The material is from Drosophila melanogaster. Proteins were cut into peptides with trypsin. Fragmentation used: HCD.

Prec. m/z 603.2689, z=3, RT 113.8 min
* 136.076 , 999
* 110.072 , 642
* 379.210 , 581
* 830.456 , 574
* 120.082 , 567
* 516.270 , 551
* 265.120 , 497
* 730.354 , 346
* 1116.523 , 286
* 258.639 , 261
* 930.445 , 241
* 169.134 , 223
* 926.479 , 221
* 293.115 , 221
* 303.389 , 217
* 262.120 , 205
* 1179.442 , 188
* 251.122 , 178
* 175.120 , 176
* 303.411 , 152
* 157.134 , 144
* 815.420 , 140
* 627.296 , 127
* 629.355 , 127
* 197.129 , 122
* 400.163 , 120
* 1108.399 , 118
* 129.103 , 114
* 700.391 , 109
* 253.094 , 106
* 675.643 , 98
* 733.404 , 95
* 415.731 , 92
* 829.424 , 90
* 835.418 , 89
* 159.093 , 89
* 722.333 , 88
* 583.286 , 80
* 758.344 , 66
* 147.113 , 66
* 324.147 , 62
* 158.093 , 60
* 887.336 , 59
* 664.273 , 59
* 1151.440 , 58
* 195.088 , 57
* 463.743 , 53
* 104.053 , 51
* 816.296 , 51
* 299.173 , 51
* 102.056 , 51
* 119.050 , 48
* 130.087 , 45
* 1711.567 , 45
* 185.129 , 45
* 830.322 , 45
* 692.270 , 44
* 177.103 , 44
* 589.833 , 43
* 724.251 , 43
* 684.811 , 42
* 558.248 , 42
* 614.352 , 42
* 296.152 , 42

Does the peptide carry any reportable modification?
No modification to report.

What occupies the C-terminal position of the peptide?
Residue: arginine (R).

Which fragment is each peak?
ion	m/z
imm(Y)	136.08
imm(H)	110.07
y3	379.21
imm(F)	120.08
y4	516.27
a2	265.12
y9	1116.52
y4^2+	258.64
y8	930.45
b2	293.12
b9	1179.44
y1	175.12
internal-AI-CO	157.13
y7	815.42
y10^2+	627.30
y5	629.36
internal-FDH	400.16
b8	1108.40
y6	700.39
internal-DH	253.09
imm(W)	159.09
y12^2+	758.34
internal-HW	324.15
y1-NH3	158.09
a5	664.27
a9	1151.44
internal-HG	195.09
imm(E)	102.06
internal-AI	185.13
b5	692.27
y11^2+	684.81
internal-HW-CO	296.15

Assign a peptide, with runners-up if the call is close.
  YEFDHWDDAIHGFR | near certain, 99%

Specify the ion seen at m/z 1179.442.
The signal at m/z 1179.442 corresponds to b9, namely the first 9 residues (YEFDHWDDA), charge 1+.

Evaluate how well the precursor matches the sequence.
Calculation gives m/z 603.2656, hence an error of +5.4 ppm.

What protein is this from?
IP06473p (Dmel\CG14130, Q9VTP1), residues 78 to 91.

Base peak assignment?
Ion imm(Y) is the peak at m/z 136.076: the immonium ion of tyrosine.